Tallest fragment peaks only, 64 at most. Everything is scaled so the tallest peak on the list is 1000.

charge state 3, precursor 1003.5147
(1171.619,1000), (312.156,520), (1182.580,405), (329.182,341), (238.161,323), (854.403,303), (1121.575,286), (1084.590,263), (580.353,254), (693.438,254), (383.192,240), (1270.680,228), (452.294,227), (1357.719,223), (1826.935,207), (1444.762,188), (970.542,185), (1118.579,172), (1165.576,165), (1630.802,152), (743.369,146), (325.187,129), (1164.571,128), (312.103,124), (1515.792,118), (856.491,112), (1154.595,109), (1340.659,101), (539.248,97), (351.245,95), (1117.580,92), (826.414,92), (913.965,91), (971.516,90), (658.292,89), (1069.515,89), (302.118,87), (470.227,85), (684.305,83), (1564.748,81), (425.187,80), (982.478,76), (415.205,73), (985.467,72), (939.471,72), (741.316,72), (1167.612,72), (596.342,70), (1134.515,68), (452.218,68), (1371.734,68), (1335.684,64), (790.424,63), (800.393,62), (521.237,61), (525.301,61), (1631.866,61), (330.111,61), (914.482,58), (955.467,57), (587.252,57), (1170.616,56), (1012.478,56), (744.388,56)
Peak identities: y2+ = 238.161, y3+ = 351.245, y4+ = 452.294, y5+ = 580.353, y6+ = 693.438, y7+ = 856.491, y8+ = 970.542, y9+ = 1084.590, y10+ = 1171.619, y11+ = 1270.680, y12+ = 1357.719, y13+ = 1444.762, y14+ = 1515.792, y15+ = 1630.802, y17+ = 1826.935, y17++ = 913.965, y26++ = 1340.659, b3+ = 329.182, b5+ = 525.301, b6+ = 596.342, b7+ = 743.369, b8+ = 800.393, b10+ = 1012.478, b11+ = 1069.515, b12+ = 1182.580, b16+ = 1564.748, y10-NH3+ = 1154.595, b3-NH3+ = 312.156, b12-CH4SO+ = 1118.579, b12-H2O+ = 1164.571, b12-NH3+ = 1165.576, M(+15.99)GP internal = 302.118, VQP internal = 325.187, PDGL internal = 383.192, PVDAS internal = 470.227
Matches:
#1 TVQPVAM(+15.99)GPDGLPVDASSVSNNYIQTLGR(+6.02) (prob. 99%)
PTMs: oxidation on M7 and a heavy SILAC label on R29
Chemical formula: C122[13C]6H208N36O45S
Error: +6.9 ppm
Matched intensity: 73%
Bonds covered: 22 of 28
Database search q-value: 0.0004
Protein's organism: Homo sapiens
Order taken from the database: T1-Q3, P4-V5, P9-D10, P13-V14, G28-R29

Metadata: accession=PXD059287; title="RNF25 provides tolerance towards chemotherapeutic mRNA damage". Organism of origin: Homo sapiens. The sample: strain: HAP1; material: cells; dose: 5 µM; time: 4 hours; extract: diGly (ubiquitin remnant) peptide enrichment. The sample was digested using trypsin. MS/MS on Q Exactive Plus, fragmentation by HCD.